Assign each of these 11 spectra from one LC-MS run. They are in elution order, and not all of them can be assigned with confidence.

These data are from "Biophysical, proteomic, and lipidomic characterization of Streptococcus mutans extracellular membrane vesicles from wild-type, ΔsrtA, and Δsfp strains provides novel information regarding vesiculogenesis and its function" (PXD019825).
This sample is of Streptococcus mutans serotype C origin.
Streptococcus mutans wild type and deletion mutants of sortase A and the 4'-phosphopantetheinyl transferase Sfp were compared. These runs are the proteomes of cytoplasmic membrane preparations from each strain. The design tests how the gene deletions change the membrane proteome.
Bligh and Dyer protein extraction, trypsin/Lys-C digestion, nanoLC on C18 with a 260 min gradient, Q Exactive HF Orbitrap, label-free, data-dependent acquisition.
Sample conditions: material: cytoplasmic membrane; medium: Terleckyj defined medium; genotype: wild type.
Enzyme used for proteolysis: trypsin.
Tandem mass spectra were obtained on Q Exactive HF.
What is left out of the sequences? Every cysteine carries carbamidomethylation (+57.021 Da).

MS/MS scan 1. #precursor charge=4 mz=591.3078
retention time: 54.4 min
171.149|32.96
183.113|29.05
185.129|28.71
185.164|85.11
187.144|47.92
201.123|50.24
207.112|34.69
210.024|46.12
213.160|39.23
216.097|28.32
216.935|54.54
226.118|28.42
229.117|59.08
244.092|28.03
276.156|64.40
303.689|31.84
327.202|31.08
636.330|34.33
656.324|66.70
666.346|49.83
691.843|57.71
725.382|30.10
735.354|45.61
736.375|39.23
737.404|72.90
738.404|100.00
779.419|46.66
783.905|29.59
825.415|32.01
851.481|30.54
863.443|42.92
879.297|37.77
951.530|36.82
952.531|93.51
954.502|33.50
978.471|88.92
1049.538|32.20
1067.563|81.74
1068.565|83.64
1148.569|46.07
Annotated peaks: a2 185.164, b2 213.160, y2 276.156, b3 327.202, y18+++ 636.330, y11++ 656.324, y12++ 691.843, b7 725.382, y6 735.354, y14++ 783.905, y7 863.443, y8 978.471, y10 1148.569
Peptide: IVNEPTAAALAYGLDKTDKDEK
Match probability: 0.99
Protein match: Chaperone protein DnaK (dnaK, O06942); Order not fixed by the main ion series: I1-V2, P5-A7, A9-L10, G13-L14, T17-D20, E21-K22

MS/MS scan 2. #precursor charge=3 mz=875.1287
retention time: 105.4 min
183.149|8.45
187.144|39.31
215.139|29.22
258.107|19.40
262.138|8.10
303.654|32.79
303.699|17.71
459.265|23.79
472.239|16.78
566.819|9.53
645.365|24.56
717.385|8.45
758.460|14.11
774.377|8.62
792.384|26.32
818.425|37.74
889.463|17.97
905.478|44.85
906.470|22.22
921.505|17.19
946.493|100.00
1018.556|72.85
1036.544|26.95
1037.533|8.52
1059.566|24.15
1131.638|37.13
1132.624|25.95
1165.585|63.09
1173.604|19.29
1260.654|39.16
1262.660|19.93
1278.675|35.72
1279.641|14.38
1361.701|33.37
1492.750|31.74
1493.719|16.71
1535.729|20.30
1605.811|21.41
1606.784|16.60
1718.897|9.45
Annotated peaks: internal TI-CO 187.144, internal TI 215.139, y2 262.138, y6 717.385, b7-H2O 774.377, b7 792.384, y7 818.425, y8 889.463, b8 905.478, y9 946.493, b9 1018.556, b20-NH3++ 1037.533, y10 1059.566, b10 1131.638, y11 1173.604, y12 1260.654, b11 1262.660, y13 1361.701, y14 1492.750, y15 1605.811, y16 1718.897
Peptide: KVDFSNTIIIMTSNLGATALRDDK
Match probability: 0.99
Protein match: ATP-dependent Clp protease ATP-binding subunit (IGS65_006955, A0AAX1K1P5); Order not fixed by the main ion series: K1-T7, A19-D22, D23-K24

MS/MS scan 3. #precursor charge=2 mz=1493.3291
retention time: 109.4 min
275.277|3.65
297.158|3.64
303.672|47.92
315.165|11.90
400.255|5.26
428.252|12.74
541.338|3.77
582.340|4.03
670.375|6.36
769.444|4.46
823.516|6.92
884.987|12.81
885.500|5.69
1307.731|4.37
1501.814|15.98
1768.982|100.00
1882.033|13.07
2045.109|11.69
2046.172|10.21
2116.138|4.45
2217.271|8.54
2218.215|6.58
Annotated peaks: b3-H2O 297.158, b3 315.165, a4 400.255, b4 428.252, b5 541.338, b6 670.375, b7 769.444, y7 823.516, y16++ 884.987, y11 1307.731, y13 1501.814, y16 1768.982, y17 1882.033, y18 2045.109, y19 2116.138
Peptide: LSNLIEVTAYIPGIGHNLQEHSVVLIR
Match probability: 0.90
Protein match: Small ribosomal subunit protein uS12 (rpsL, P59167); Order not fixed by the main ion series: L1-N3, P12-I14, G15-H16, N17-E20, H21-R27

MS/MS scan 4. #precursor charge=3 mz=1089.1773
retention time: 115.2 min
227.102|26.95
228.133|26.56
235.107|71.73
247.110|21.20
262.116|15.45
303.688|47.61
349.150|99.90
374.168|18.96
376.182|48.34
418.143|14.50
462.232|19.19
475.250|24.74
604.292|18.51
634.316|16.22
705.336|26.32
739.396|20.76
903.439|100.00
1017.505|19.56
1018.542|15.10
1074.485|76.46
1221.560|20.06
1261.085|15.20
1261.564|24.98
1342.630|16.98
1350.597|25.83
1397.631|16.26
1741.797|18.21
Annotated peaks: internal PE 227.102, internal NL 228.133, b2 235.107, internal FN 262.116, b3 349.150, internal PEF 374.168, y3 376.182, b4 462.232, y4 475.250, y5 604.292, y6 705.336, y8 903.439, y11 1221.560, y21++ 1261.085, y12 1350.597
Peptide: SFNLGPEPEFFLFKM[Oxidation]DEFGNPTTEVNDK
Match probability: 0.90
Protein match: Glutamine synthetase (glnA, A0AAX1K149); Order not fixed by the main ion series: S1-F2, G5-E7, P8-D16, F18-N20, P21-T22, N26-K28

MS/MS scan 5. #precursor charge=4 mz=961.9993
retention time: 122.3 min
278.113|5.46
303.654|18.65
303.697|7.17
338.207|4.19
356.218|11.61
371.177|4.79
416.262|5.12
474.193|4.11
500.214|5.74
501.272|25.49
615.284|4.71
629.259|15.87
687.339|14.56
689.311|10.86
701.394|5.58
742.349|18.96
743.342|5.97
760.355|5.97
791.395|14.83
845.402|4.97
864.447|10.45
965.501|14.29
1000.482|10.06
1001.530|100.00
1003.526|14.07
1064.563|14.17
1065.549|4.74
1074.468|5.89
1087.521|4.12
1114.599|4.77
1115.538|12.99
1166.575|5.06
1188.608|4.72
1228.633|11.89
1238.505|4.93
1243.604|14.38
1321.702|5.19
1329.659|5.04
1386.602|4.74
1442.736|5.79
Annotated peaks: b3-H2O 338.207, b3 356.218, internal PIC 371.177, internal PICE 500.214, y8++ 501.272, internal PICEE 629.259, internal PICEEI 742.349, y6 791.395, b9-H2O 1000.482, y8 1001.530, y9 1114.599, b11 1188.608
Peptide: EILYNVDNGVATLTLNRPEVSNGFNIPICEEILK
Match probability: 0.60
Not ruled out: other (0.40)

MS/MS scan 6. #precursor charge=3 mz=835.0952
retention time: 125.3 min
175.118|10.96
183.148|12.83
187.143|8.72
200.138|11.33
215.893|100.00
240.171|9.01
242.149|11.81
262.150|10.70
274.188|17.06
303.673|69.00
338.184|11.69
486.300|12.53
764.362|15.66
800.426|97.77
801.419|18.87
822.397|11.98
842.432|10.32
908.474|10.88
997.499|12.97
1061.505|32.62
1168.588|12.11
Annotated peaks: y1 175.118, internal AIG 242.149, y2 262.150, b7 764.362, y7 800.426, y9-CH4SO 997.499, y9 1061.505
Peptide: LGM[Oxidation]FDAIGPILQGLNM[Oxidation]PVNDLSR
Match probability: 0.60
Not ruled out: other (0.40)

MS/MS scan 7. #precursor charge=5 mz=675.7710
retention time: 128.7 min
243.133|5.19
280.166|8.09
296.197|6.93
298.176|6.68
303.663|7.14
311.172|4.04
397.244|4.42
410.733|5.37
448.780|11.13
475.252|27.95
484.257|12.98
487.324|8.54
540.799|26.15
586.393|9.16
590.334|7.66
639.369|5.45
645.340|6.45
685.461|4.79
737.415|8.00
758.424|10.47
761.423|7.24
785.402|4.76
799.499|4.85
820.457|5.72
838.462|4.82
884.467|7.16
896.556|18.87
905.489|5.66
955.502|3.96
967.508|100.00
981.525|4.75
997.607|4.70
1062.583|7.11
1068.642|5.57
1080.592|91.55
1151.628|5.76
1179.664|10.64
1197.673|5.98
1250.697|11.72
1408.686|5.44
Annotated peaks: internal IE 243.133, internal PVT-H2O 280.166, internal PVT 298.176, internal PNV 311.172, internal PVTV 397.244, y8++ 448.780, y4 487.324, y5 586.393, y11-H2O++ 590.334, internal PVTVIE 639.369, b6 645.340, y6 685.461, b7 758.424, y7 799.499, y8 896.556, b8 905.489, y9 997.607, y10 1068.642, y11-H2O 1179.664, y11 1197.673, b13 1408.686
Peptide: KVGMTQIFTESGEFIPVTVIEATPNVVLQVK
Match probability: 0.90
Protein match: Large ribosomal subunit protein uL3 (rplC, Q8DS16); Order not fixed by the main ion series: K1-Q6, T9-E13, F14-I20, L28-K31

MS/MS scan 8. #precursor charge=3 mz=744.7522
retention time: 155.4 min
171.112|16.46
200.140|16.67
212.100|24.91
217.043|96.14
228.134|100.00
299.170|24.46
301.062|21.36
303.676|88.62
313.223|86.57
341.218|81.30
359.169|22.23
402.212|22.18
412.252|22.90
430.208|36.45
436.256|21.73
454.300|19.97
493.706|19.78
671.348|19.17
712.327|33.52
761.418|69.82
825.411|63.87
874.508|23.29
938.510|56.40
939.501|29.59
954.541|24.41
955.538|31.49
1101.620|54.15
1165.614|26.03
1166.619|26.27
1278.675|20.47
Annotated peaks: b2 171.112, a3 200.140, b3 228.134, a4 313.223, b4 341.218, internal PNF 359.169, internal APNF 430.208, y4 436.256, b5 454.300, y6 712.327, y7-CH4SO 761.418, y7 825.411, y8 938.510, b10 954.541, y11-CH4SO 1101.620, y11 1165.614, y11 isotope 1166.619
Peptide: LGGLIAPNFAIGAVLLM[Oxidation]EFAAK
Match probability: 0.90
Protein match: 4-hydroxy-tetrahydrodipicolinate reductase (dapB, Q8DUL9); Order not fixed by the main ion series: L1-G2, A6-A10, G12-V14, M17-E18, F19-K22

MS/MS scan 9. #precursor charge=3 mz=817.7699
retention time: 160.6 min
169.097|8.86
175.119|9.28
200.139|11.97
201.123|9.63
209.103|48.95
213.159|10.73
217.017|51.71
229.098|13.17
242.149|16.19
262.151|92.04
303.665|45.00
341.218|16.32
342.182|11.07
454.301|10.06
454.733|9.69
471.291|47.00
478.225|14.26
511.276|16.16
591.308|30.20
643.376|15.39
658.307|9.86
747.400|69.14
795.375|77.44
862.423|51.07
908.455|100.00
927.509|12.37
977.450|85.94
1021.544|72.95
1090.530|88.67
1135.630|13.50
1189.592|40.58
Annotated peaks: y1 175.119, b2 209.103, internal VL 213.159, internal LQ 242.149, y2 262.151, internal NIL 341.218, internal NILL 454.301, b8++ 454.733, y4 478.225, b9++ 511.276, y5 591.308, y7 747.400, b7 795.375, y8 862.423, b8 908.455, y9 977.450, b9 1021.544, y10 1090.530
Peptide: AHPDIFNILLQVLDDGVLTDSR
Match probability: 0.99
Protein match: ATP-dependent Clp protease ATP-binding subunit (IGS65_006955, A0AAX1K1P5); Order not fixed by the main ion series: A1-H2, P3-N7, L10-V12, G16-V17, T19-D20

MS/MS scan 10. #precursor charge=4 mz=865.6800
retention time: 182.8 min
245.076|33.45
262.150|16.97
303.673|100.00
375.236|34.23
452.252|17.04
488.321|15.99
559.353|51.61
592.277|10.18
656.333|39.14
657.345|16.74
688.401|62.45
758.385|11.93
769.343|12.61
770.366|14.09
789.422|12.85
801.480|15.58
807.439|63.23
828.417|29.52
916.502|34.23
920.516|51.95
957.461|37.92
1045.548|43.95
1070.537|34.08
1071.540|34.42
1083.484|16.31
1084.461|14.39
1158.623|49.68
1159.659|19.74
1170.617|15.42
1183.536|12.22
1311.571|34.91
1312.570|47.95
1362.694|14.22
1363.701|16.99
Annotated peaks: internal DE 245.076, y2 262.150, y3 375.236, b8-NH3++ 452.252, y4 488.321, y5 559.353, y6 688.401, b7-H2O 789.422, y7 801.480, b7 807.439, y8 916.502, b8 920.516, y9 1045.548, y10 1158.623
Peptide: LNHVETLILDEADEM[Oxidation]LNMGFLEDIEAIISR
Match probability: 0.45
Not ruled out: LNHVETLILDEADEMLNM[Oxidation]GFLEDIEAIISR (0.45)
Positional isomers that this scan does not fully resolve.
Protein match: DEAD-box ATP-dependent RNA helicase CshA (cshA, A0AAX1K0W5)

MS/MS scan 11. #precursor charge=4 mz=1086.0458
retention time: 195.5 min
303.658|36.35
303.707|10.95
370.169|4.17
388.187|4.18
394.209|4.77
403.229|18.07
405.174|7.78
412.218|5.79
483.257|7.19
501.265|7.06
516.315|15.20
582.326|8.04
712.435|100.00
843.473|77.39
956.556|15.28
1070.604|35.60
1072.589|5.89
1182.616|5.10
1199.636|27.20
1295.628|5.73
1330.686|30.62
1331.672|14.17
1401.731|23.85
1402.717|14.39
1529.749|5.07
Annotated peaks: b5-H2O 370.169, b5 388.187, y3 403.229, internal FEQ 405.174, b6-H2O 483.257, b6 501.265, y4 516.315, b7-H2O 582.326, y6 712.435, y7 843.473, y8 956.556, y9 1070.604, y10-NH3 1182.616, y10 1199.636, b13 1295.628, y11 1330.686, y12 1401.731
Peptide: GTAASIVYGAFEQIKEATGNDALEVFEQAMENIMPVLEVR
Match probability: 0.90
Protein match: Small ribosomal subunit protein uS7 (rpsG, Q8DVV5); Order not fixed by the main ion series: G1-S5, V7-Q13, I14-Q28, P35-V36, E38-R40